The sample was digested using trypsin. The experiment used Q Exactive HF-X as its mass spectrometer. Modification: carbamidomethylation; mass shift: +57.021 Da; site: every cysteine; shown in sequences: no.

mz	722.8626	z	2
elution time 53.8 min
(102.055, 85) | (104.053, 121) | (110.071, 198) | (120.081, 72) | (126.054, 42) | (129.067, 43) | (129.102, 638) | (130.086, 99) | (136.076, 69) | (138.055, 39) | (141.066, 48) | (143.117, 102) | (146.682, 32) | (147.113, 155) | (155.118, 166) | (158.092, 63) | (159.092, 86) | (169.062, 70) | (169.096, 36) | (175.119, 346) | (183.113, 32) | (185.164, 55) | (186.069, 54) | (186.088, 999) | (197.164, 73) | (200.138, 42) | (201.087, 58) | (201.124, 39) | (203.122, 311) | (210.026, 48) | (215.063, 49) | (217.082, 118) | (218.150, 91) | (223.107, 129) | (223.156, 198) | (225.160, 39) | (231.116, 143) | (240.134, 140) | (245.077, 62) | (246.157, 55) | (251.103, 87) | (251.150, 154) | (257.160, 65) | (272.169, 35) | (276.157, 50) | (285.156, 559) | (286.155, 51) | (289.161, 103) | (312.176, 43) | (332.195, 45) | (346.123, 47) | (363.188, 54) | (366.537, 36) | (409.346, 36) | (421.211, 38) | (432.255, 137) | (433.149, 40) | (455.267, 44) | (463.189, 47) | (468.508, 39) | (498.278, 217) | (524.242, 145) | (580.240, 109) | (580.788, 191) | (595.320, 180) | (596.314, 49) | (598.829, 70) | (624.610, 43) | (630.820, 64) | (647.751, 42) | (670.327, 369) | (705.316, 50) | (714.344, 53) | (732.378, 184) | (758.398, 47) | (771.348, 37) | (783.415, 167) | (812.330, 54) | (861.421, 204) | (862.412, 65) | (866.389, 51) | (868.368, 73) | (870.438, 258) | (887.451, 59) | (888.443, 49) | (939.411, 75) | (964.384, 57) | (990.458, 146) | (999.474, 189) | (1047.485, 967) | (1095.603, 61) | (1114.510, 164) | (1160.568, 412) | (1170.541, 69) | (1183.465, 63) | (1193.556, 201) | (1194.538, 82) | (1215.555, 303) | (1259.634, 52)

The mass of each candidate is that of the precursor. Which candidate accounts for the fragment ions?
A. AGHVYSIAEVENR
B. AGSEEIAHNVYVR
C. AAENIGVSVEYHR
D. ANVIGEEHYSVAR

ANVIGEEHYSVAR (D). Counting the matched b and y ions gives 3 for A, 2 for B, 2 for C and 15 for D.

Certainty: very strong
Peak identities:
  102.055 imm(E)
  110.071 imm(H)
  136.076 imm(Y)
  158.092 a2
  169.062 b2-NH3
  175.119 y1
  186.088 b2
  223.107 internal YS-CO
  246.157 y2
  251.103 internal YS
  257.160 a3
  285.156 b3
  421.211 internal YSVA
  432.255 y4
  455.267 b5
  524.242 y9++
  580.788 y10++
  595.320 y5
  714.344 prec-NH3++
  732.378 y6
  861.421 y7
  990.458 y8
  1047.485 y9
  1160.568 y10
  1259.634 y11